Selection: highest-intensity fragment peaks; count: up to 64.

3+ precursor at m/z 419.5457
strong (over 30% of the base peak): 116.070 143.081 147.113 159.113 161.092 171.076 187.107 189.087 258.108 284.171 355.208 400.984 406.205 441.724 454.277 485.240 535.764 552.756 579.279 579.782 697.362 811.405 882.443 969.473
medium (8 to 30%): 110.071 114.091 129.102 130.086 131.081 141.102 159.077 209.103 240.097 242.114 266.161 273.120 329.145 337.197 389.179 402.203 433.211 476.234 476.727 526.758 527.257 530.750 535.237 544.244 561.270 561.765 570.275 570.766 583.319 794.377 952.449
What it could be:
1. VSTSANNEVAHK (high)
Modified residues: none
Theoretical neutral mass: 1255.6157 Da
Intensity explained: 79%
Stretches of unproven order: none
Fragment assignments:
* 110.071 = immonium H
* 129.102 = y1-H2O
* 130.086 = y1-NH3
* 131.081 = int(SA-CO)
* 147.113 = y1
* 159.077 = int(SA)
* 159.113 = a2
* 161.092 = int(ST-CO)
* 171.076 = int(ST-H2O)
* 187.107 = b2
* 189.087 = int(ST)
* 209.103 = int(AH)
* 266.161 = y2-H2O
* 273.120 = int(SAN)
* 284.171 = y2
* 337.197 = y3-H2O
* 355.208 = y3
* 406.205 = y7 2+
* 433.211 = y8-NH3 2+
* 441.724 = y8 2+
* 454.277 = y4
* 476.234 = y9-H2O 2+
* 476.727 = y9-NH3 2+
* 485.240 = y9 2+
* 526.758 = y10-H2O 2+
* 527.257 = y10-H2O 2+ iso1
* 535.764 = y10 2+
* 570.275 = y11-H2O 2+
* 570.766 = y11-NH3 2+
* 579.279 = y11 2+
* 579.782 = y11 2+ iso1
* 583.319 = y5
* 697.362 = y6
* 794.377 = y7-NH3
* 811.405 = y7
* 882.443 = y8
* 952.449 = y9-NH3
* 969.473 = y9

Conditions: Recorded for this sample: material: biological traces on historical clothing; extract: SDS-PAGE single band, trypsin digest. Proteins were cut into peptides with trypsin. The instrument used was Orbitrap Astral.